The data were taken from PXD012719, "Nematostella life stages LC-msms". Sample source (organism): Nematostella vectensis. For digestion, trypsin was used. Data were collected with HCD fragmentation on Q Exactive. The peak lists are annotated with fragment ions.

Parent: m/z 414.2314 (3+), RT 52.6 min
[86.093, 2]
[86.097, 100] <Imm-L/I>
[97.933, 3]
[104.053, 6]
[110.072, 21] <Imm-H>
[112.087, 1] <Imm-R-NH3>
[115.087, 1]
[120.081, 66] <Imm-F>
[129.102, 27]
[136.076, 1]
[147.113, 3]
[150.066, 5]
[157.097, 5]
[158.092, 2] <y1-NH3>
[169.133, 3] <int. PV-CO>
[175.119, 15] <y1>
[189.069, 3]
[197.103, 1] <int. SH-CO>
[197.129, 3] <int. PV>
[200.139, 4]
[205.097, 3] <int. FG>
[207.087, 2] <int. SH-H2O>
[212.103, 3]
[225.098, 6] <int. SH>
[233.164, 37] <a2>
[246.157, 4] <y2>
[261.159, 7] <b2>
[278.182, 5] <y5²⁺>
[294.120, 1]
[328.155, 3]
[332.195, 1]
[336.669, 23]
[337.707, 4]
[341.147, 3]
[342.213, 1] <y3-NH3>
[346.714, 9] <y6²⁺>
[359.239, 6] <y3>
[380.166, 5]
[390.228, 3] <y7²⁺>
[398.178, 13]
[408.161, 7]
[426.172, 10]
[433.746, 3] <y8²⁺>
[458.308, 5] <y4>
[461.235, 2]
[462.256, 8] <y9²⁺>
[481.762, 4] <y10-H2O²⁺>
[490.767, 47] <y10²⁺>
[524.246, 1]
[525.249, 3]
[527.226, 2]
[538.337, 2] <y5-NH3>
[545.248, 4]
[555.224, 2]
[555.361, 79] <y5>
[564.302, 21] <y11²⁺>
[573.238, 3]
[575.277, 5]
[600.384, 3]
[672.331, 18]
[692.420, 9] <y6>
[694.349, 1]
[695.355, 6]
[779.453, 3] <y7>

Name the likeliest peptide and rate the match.
IFGGSSHPVLAR
Posterior probability: 99%

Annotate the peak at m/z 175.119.
m/z 175.119, ion y1, the last residue (R), charge 1+.

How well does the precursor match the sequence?
A theoretical m/z of 414.2314 puts the error at 0.0 ppm.

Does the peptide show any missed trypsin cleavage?
Count: 0.